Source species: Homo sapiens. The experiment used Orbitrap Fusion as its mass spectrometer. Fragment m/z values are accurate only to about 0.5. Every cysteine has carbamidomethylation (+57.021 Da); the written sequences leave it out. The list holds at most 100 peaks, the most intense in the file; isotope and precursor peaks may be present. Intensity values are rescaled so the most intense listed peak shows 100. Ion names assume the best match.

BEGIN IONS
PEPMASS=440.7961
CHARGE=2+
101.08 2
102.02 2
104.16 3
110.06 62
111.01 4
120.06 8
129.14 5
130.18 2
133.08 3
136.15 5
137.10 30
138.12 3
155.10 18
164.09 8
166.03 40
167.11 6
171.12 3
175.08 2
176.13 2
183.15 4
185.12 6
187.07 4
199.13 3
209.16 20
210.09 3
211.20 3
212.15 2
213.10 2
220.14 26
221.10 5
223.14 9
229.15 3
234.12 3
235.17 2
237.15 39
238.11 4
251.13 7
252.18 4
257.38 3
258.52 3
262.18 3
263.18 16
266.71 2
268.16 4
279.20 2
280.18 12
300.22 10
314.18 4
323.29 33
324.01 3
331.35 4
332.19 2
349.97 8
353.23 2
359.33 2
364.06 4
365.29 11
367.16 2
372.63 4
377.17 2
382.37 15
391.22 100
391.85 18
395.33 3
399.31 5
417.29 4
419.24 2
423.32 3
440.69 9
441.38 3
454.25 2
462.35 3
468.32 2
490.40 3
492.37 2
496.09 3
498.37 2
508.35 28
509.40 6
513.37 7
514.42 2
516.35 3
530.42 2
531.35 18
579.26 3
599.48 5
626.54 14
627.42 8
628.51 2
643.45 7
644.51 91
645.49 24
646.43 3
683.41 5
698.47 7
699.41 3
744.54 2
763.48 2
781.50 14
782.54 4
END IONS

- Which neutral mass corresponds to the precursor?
  Subtract 1.00728 from the m/z and multiply the result by 2: 879.578 Da.

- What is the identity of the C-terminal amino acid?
  Lysine, symbol K.

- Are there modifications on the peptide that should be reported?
  Yes, it is modified: a heavy SILAC label on R4 and a heavy SILAC label on K7.

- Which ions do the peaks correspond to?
  155.10	y1 +K(+8.01)
268.16	y2 +L
365.29	y3 +P
531.35	y4 +R(+10.01)
644.51	y5 +L
781.50	y6 +H
391.22	y6^2
237.15	b2 +VH
516.35	b4 +LR(+10.01)
137.10	y1-H2O
220.14	b2-NH3
498.37	b4-H2O
209.16	a2
110.06	imm H
645.49	y5+i
782.54	y6+i

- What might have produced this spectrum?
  {"VHLR(+10.01)PLK(+8.01)": "high, 99%"}

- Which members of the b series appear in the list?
  b2 and b4.

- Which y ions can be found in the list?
  y1, y2, y3, y4, y5 and y6.